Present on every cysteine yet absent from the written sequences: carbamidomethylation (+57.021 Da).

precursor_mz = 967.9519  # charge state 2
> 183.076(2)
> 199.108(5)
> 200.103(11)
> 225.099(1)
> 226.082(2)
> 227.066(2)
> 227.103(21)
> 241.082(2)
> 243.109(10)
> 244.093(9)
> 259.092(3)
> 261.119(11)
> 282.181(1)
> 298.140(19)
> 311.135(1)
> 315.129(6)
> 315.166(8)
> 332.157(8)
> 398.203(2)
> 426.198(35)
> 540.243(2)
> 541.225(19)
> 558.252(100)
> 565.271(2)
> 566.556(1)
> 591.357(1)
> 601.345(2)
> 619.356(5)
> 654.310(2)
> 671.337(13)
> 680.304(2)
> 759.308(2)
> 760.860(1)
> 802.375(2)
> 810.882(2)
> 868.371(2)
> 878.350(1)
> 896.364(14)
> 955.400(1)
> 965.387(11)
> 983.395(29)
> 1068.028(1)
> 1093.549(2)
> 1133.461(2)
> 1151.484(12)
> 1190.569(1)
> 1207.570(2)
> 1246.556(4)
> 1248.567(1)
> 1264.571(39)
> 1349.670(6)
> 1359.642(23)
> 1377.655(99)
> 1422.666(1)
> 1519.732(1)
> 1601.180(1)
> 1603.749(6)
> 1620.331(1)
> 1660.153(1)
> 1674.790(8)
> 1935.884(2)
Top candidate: EEEEEIHSPALLPEAQN (prob. 99%)
Elemental formula: C82H127N21O33
Calculated mass: 1933.8905 Da
Matched intensity: 91%
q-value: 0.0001
From protein: Protein lin-28 homolog A (Lin28a, Q8K3Y3)
Position in protein: 193-209
Species: Mus musculus
Neutral mass: 1933.889 Da
Explained peaks:
mz,ion
261.119,y2
332.157,y3
558.252,y5
671.337,y6
259.092,b2
759.308,b6
896.364,b7
983.395,b8
1151.484,b10
1264.571,b11
1377.655,b12
1603.749,b14
802.375,b14++
1674.790,b15
243.109,y2-H2O
244.093,y2-NH3
315.129,y3-NH3
540.243,y5-H2O
541.225,y5-NH3
654.310,y6-NH3
241.082,b2-H2O
878.350,b7-H2O
965.387,b8-H2O
1246.556,b11-H2O
1359.642,b12-H2O
868.371,a7
955.400,a8
199.108,internal-PE-CO
200.103,internal-AQ
225.099,internal-HS
227.103,internal-PE
282.181,internal-PAL
298.140,internal-PEA
426.198,internal-PEAQ

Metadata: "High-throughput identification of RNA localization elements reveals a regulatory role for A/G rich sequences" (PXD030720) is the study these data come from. Sampled organism(s): Mus musculus. Conditions of this sample: material: RNA pull-down eluate from differentiated neuronal cell lysate; extract: desthiobiotinylated RNA affinity purification. The protein sample was treated with trypsin for digestion. The measurements were made on Q Exactive HF. Where isotope peaks gave a fragment's charge, it was converted to its singly charged m/z.